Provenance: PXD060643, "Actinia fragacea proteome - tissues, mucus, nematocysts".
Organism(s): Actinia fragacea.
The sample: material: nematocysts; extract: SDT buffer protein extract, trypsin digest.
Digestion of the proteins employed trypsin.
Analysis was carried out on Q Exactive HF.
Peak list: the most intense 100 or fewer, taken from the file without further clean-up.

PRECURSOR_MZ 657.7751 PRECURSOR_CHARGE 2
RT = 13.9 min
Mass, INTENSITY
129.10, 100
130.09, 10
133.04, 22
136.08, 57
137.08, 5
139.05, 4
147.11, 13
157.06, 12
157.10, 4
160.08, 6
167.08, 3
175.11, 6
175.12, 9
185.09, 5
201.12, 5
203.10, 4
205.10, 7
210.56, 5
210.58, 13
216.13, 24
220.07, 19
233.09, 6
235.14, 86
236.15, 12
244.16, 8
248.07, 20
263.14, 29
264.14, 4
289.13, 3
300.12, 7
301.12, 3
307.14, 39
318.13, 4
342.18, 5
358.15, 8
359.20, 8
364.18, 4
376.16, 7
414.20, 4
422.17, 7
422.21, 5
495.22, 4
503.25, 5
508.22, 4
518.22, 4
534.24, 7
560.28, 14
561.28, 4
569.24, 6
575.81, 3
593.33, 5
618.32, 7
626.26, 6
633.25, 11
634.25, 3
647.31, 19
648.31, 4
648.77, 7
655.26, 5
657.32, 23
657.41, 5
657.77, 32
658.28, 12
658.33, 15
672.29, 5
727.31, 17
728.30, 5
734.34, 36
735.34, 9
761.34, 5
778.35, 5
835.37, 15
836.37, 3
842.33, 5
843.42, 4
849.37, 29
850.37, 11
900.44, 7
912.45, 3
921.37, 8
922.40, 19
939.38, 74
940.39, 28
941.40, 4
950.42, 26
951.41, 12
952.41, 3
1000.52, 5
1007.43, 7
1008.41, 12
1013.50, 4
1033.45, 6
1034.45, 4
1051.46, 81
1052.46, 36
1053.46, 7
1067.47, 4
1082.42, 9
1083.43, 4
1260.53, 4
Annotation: [(129.10, "y1-H2O"), (130.09, "y1-NH3"), (133.04, "a1"), (147.11, "y1"), (220.07, "a2"), (248.07, "b2"), (289.13, "y2-H2O"), (307.14, "y2"), (358.15, "b3-H2O"), (376.16, "b3"), (422.17, "y3"), (518.22, "int. PDTGF"), (534.24, "y9²⁺"), (569.24, "y4"), (626.26, "y5"), (633.25, "int. PDTGFD"), (634.25, "int. PDTGFD isotope"), (648.77, "precursor-H2O²⁺"), (657.77, "precursor²⁺"), (658.28, "precursor²⁺ isotope"), (727.31, "y6"), (842.33, "y7"), (921.37, "y8-H2O"), (939.38, "y8"), (940.39, "y8 isotope"), (1008.41, "b9"), (1067.47, "y9")]
Possible sequences: {"C[+57.0215]SKPDTGFDC[+57.0215]K": "99%"}
Elemental formula: C53H83N15O20S2
Intensity explained: 37%
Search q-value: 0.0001
From protein: Secreted protein PRY1-like (LOC116302439, A0A6P8IMI0)
Protein positions: 441-451
Stretches of unproven order: C1-S2